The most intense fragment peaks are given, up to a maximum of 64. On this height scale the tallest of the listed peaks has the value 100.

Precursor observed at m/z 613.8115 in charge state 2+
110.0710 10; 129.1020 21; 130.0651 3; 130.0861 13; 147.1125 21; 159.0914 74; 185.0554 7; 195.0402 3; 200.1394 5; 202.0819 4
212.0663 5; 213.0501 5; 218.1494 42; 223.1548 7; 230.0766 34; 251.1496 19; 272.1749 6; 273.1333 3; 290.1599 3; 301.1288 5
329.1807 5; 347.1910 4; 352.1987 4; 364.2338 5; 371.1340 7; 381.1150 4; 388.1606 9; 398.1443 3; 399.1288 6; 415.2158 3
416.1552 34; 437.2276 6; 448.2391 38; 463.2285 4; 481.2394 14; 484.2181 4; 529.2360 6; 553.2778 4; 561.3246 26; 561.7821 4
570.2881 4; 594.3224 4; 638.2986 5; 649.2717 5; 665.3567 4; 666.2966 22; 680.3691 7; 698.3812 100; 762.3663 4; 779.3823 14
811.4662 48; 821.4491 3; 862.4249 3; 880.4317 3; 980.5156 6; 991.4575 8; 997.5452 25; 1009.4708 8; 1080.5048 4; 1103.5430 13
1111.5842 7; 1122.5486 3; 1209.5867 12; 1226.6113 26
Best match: DNWIHITEAK (very high, 99%)
Modified residues: none; Precursor error: -0.6 ppm; Bond coverage: 9 of 9; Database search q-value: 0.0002; Observed mass: 1225.608 Da; Order not fixed by the main ion series: none
Peaks accounted for: y6 698.3812, immonium W 159.0914, y7 811.4662, y2 218.1494, y4 448.2391, b3 416.1552, b2 230.0766, y5 561.3246, precursor 1226.6113, y8 997.5452, b5 666.2966, y1-H2O 129.1020, y1 147.1125, int(IH) 251.1496, b6 779.3823, int(HITE) 481.2394, y1-NH3 130.0861, immonium H 110.0710, a3 388.1606, b8 1009.4708, b8-H2O 991.4575, y6-H2O 680.3691, int(IH-CO) 223.1548, y9 1111.5842, int(WIH) 437.2276, b3-NH3 399.1288, b4 529.2360, y8-NH3 980.5156, b2-NH3 213.0501, y2-H2O 200.1394, int(NW) 301.1288, y3-H2O 329.1807, b2-H2O 212.0663, a5 638.2986, int(IHI) 364.2338, b5-NH3 649.2717, y3 347.1910, b9 1080.5048, int(HIT) 352.1987, a2 202.0819, b7 880.4317, b7-H2O 862.4249, int(NW-CO) 273.1333, b3-H2O 398.1443, int(ITEA) 415.2158

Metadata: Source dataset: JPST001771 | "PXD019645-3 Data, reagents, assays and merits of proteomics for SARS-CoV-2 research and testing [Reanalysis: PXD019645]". Experimental condition: material: cells. Peptides were generated by digestion with trypsin. For these measurements the instrument was Orbitrap Fusion Lumos.